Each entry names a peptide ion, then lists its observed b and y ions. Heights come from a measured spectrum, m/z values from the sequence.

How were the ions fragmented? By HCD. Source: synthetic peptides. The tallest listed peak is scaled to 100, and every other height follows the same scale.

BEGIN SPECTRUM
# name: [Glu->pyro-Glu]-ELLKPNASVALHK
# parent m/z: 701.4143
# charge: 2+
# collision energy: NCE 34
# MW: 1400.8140
#peak_mz Int. Annotation
147.113 10.0 y1
225.123 2.0 b2
284.172 34.0 y2
338.207 1.0 b3
397.256 9.0 y3
466.302 2.0 b4
468.293 14.0 y4
468.767 7.0 y9^2+
532.814 13.0 y10^2+
563.355 3.0 b5
567.361 3.0 y5
628.362 4.0 b12^2+
654.393 8.0 y6
725.430 7.0 y7
748.435 3.0 b7
835.467 2.0 b8
839.473 6.0 y8
934.536 3.0 b9
936.526 100.0 y9
1005.573 5.0 b10
1064.621 4.0 y10
1118.657 9.0 b11
1255.716 2.0 b12
END SPECTRUM

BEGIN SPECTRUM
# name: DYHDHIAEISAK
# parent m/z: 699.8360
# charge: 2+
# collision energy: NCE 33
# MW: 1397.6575
#peak_mz Int. Annotation
147.113 61.0 y1
218.150 41.0 y2
305.182 71.0 y3
391.167 4.0 b6^2+
416.156 48.0 b3
418.266 33.0 y4
426.685 13.0 b7^2+
434.748 3.0 y8^2+
491.207 46.0 b8^2+
492.261 5.0 y9^2+
531.183 47.0 b4
547.309 12.0 y5
547.749 7.0 b9^2+
560.791 100.0 y10^2+
591.265 11.0 b10^2+
618.346 44.0 y6
642.323 46.0 y11^2+
668.242 50.0 b5
731.430 25.0 y7
781.326 39.0 b6
852.363 26.0 b7
868.489 48.0 y8
981.406 57.0 b8
983.516 56.0 y9
1094.490 21.0 b9
1120.575 8.0 y10
1181.522 7.0 b10
1252.559 6.0 b11
END SPECTRUM

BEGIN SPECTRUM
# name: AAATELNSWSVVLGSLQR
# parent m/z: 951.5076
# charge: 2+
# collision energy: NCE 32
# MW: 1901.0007
#peak_mz Int. Annotation
143.081 10.0 b2
175.119 13.0 y1
214.119 10.0 b3
303.178 7.0 y2
315.166 11.0 b4
416.262 5.0 y3
444.209 12.0 b5
503.294 8.0 y4
557.293 7.0 b6
560.315 46.0 y5
671.336 3.0 b7
673.399 45.0 y6
758.368 7.0 b8
772.468 45.0 y7
871.536 27.0 y8
944.447 2.0 b9
958.568 100.0 y9
1144.647 65.0 y10
1231.679 53.0 y11
1345.722 64.0 y12
1458.806 32.0 y13
1587.849 12.0 y14
1688.897 5.0 y15
END SPECTRUM

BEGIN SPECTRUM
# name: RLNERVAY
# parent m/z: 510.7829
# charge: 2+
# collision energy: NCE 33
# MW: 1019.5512
#peak_mz Int. Annotation
182.081 88.5 y1
253.118 50.0 y2
270.192 13.5 b2
335.193 100.0 b5^2+
384.235 32.7 b3
384.727 19.2 b6^2+
420.246 51.9 b7^2+
508.288 51.9 y4
513.278 44.2 b4
864.457 86.5 y7
END SPECTRUM

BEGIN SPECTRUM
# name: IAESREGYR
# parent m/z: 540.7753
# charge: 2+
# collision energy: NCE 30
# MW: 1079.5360
#peak_mz Int. Annotation
175.119 32.0 y1
185.128 21.0 b2
384.193 100.0 y6^2+
395.204 23.0 y3
448.715 4.0 y7^2+
484.233 3.0 y8^2+
524.246 4.0 y4
557.304 3.0 b5
686.347 12.0 b6
743.368 2.0 b7
906.432 22.0 b8
END SPECTRUM

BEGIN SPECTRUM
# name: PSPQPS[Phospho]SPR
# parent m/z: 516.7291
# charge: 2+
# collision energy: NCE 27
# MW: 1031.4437
#peak_mz Int. Annotation
185.092 19.0 b2
272.172 2.0 y2
359.204 3.0 y3
410.203 12.0 b4
424.687 100.0 y7^2+
526.202 2.0 y4
623.255 18.0 y5
848.366 22.0 y7
935.398 5.0 y8
END SPECTRUM

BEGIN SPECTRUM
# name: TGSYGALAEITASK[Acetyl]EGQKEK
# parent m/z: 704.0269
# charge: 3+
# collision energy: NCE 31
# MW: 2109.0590
#peak_mz Int. Annotation
147.113 34.0 y1
159.076 40.0 b2
246.108 26.0 b3
574.301 8.0 y10^2+
630.843 11.0 y11^2+
695.365 9.0 y12^2+
718.373 12.0 y6
730.883 36.0 y13^2+
787.425 41.0 y14^2+
822.944 23.0 y15^2+
851.455 100.0 y16^2+
888.479 10.0 y7
932.986 33.0 y17^2+
975.511 40.0 y8
976.502 36.0 y18^2+
1005.013 11.0 y19^2+
1046.548 32.0 y9
1147.595 48.0 y10
1260.679 17.0 y11
1389.722 18.0 y12
1460.759 10.0 y13
END SPECTRUM

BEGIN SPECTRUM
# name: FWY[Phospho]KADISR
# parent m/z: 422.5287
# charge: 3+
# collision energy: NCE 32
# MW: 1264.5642
#peak_mz Int. Annotation
175.119 31.0 y1
262.151 25.0 y2
334.155 6.0 b2
345.201 11.0 y6^2+
375.235 55.0 y3
466.716 100.0 y7^2+
490.262 42.0 y4
559.755 32.0 y8^2+
561.299 85.0 y5
577.185 3.0 b3
689.394 45.0 y6
932.424 18.0 y7
END SPECTRUM

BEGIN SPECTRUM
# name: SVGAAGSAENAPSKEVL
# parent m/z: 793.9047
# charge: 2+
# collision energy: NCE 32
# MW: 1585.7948
#peak_mz Int. Annotation
132.102 6.0 y1
187.108 56.0 b2
231.170 14.0 y2
244.129 85.0 b3
315.166 39.0 b4
386.203 19.0 b5
443.225 9.0 b6
488.308 17.0 y4
672.393 100.0 y6
678.823 10.0 b15^2+
743.430 18.0 y7
857.473 17.0 y8
915.417 21.0 b11
986.515 13.0 y9
1057.552 22.0 y10
1144.584 22.0 y11
1201.606 51.0 y12
1272.643 38.0 y13
1356.639 17.0 b15
1400.702 44.0 y15
END SPECTRUM

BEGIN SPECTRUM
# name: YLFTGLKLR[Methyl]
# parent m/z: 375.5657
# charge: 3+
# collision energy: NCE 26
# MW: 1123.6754
#peak_mz Int. Annotation
189.135 5.0 y1
215.660 1.0 y3^2+
272.202 2.0 y4^2+
277.155 5.0 b2
300.713 18.0 y5^2+
302.219 9.0 y2
351.237 58.0 y6^2+
424.771 100.0 y7^2+
430.314 16.0 y3
481.313 43.0 y8^2+
543.398 7.0 y4
600.419 46.0 y5
701.467 43.0 y6
848.535 4.0 y7
END SPECTRUM

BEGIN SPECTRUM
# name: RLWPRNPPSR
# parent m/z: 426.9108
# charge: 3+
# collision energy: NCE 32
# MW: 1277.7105
#peak_mz Int. Annotation
175.119 74.0 y1
228.632 14.0 y4^2+
262.151 7.0 y2
270.192 10.0 b2
355.216 38.0 b5^2+
359.204 26.0 y3
412.238 72.0 b6^2+
456.257 100.0 y4
460.764 8.0 b7^2+
505.270 23.0 y8^2+
509.291 4.0 b8^2+
552.807 31.0 b9^2+
561.812 57.0 y9^2+
709.426 6.0 b5
END SPECTRUM

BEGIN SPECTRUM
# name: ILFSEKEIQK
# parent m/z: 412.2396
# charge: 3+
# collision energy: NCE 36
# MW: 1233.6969
#peak_mz Int. Annotation
147.113 55.0 y1
227.175 22.0 b2
259.153 9.0 y4^2+
275.171 26.0 y2
323.200 4.0 y5^2+
387.721 2.0 y6^2+
388.255 40.0 y3
431.237 36.0 y7^2+
504.772 29.0 y8^2+
517.298 42.0 y4
561.314 3.0 y9^2+
645.393 45.0 y5
774.436 31.0 y6
847.456 3.0 b7
861.468 100.0 y7
1008.536 14.0 y8
END SPECTRUM